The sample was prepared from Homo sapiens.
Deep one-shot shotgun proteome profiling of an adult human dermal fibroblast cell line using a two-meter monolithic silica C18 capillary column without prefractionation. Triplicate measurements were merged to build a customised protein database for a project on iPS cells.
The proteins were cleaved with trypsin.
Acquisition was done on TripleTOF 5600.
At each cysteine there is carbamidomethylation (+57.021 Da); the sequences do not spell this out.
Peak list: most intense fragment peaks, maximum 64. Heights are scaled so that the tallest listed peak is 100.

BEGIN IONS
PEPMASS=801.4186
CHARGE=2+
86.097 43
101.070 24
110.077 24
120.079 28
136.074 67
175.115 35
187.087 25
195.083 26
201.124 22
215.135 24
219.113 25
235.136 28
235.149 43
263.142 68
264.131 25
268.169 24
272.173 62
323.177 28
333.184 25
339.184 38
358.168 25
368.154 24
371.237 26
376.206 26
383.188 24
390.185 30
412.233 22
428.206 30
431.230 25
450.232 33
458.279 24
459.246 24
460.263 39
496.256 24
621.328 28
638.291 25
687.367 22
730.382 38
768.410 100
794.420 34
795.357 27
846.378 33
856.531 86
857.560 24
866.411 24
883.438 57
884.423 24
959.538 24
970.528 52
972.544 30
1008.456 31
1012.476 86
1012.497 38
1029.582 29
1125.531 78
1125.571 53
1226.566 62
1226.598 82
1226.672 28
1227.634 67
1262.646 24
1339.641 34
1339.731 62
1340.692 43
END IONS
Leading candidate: YVITIEDFYSVPR - 99%
Modifications: none; Chemical formula: C76H112N16O22; Intensity explained: 33%; Backbone bonds with an ion: 10 of 12; Protein match: Ubiquitin carboxyl-terminal hydrolase 24 (USP24, Q9UPU5); Taxon: Homo sapiens; Measured neutral mass: 1600.823 Da
Peak assignments:
y6: 768.410
y8: 1012.476
y10: 1226.598
b2: 263.142
imm Y: 136.074
y2: 272.173
y7: 883.438
y9: 1125.571
imm L/I: 86.097
a2: 235.149
imm F: 120.079
y5: 621.328
y3: 371.237
y4: 458.279
y7-NH3: 866.411